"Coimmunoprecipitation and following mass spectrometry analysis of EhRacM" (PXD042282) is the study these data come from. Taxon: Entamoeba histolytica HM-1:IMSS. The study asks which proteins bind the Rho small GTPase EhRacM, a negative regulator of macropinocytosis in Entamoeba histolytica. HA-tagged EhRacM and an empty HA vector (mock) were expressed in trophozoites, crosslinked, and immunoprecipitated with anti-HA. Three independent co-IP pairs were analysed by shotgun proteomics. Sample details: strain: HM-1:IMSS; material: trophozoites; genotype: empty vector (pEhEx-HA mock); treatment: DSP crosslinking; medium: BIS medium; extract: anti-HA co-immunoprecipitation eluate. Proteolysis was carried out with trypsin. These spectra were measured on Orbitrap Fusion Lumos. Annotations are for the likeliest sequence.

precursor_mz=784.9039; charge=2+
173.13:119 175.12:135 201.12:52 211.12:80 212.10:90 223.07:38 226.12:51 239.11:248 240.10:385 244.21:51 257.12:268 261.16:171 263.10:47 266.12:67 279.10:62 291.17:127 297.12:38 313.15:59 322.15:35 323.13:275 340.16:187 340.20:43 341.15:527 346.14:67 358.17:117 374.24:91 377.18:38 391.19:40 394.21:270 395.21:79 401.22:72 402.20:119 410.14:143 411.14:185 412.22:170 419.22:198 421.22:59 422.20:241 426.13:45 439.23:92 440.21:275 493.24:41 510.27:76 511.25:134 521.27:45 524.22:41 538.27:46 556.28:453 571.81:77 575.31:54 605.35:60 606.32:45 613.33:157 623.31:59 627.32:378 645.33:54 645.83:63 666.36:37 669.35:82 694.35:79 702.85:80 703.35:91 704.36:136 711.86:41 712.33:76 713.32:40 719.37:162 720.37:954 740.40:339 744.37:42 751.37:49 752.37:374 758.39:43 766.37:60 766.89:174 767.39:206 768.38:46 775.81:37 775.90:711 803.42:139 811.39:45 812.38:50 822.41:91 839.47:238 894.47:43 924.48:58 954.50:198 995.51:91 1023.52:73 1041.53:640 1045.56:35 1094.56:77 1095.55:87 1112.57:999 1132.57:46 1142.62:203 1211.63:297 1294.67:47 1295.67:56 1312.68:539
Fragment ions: y3 at 291.17; y4 at 419.22; y5 at 556.28; y6 at 627.32; y7 at 740.40; y8 at 839.47; y9 at 954.50; y10 at 1041.53; y10^2 at 521.27; y11 at 1112.57; y12 at 1211.63; y12^2 at 606.32; y13 at 1312.68; b2 at 257.12; b3 at 358.17; y4-18 at 401.22; y4-17 at 402.20; y5-18 at 538.27; y10-18 at 1023.52; y11-18 at 1094.56; y11-17 at 1095.55; y13-18 at 1294.67; y13-17 at 1295.67; b2-18 at 239.11; b2-17 at 240.10; b3-18 at 340.16; b3-17 at 341.15; b4-18 at 439.23; b4-17 at 440.21; b5-18 at 510.27; b5-17 at 511.25; b7-18 at 712.33; b8-18 at 811.39; b8-17 at 812.38; b9-18 at 924.48; b10-18 at 995.51; b11-18 at 1132.57; b14-18^2 at 702.85; p-18^2 at 775.90; int TV-28 at 173.13; int TV at 201.12; int HQ at 266.12; b14-18^2 13C at 703.35
Putative IDs:
  QQTVASDVLAHQGSK - 99%
Mods: none; Residues the ladder does not order: G13-K15